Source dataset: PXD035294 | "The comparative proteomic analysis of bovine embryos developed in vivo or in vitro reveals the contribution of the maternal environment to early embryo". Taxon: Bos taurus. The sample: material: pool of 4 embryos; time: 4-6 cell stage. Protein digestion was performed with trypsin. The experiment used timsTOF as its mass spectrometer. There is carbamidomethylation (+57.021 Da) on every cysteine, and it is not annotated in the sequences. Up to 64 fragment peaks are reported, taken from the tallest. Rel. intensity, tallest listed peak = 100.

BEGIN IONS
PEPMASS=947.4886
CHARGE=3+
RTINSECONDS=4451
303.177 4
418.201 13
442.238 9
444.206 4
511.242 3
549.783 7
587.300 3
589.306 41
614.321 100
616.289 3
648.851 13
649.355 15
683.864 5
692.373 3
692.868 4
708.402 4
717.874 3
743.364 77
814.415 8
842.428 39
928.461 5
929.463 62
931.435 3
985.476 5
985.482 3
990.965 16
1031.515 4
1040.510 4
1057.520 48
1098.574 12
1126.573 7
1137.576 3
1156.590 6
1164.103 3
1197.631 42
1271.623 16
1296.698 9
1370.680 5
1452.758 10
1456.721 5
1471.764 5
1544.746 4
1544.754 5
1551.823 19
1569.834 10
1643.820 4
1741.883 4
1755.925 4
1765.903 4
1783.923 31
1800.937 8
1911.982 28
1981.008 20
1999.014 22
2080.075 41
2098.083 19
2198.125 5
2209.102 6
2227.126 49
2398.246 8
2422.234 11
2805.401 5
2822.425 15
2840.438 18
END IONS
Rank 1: DRAVFPQNGLVVSSVDVQSVEPVDQR
Certainty: 0.99
PTMs: none
Matched intensity: 87%
Bonds covered: 19 of 25
Peaks accounted for: 303.177 (y2); 418.201 (y3); 614.321 (y5); 743.364 (y6); 842.428 (y7); 929.463 (y8); 1057.520 (y9); 1156.590 (y10); 1271.623 (y11); 1370.680 (y12); 1544.754 (y14); 1643.820 (y15); 1126.573 (y21++); 442.238 (b4); 589.306 (b5); 814.415 (b7); 928.461 (b8); 985.482 (b9); 1098.574 (b10); 549.783 (b10++); 1197.631 (b11); 1296.698 (b12); 648.851 (b12++); 692.373 (b13++); 1569.834 (b15); 1783.923 (b17); 1911.982 (b18); 1999.014 (b19); 2098.083 (b20); 2227.126 (b21); 683.864 (b13-NH3++); 1452.758 (b14-H2O); 1551.823 (b15-H2O); 1765.903 (b17-H2O); 1981.008 (b19-H2O); 2080.075 (b20-H2O); 2209.102 (b21-H2O); 1755.925 (a17); 2840.438 (parent); 444.206 (int. QSVE); 649.355 (b12++ isotope); 692.868 (b13++ isotope)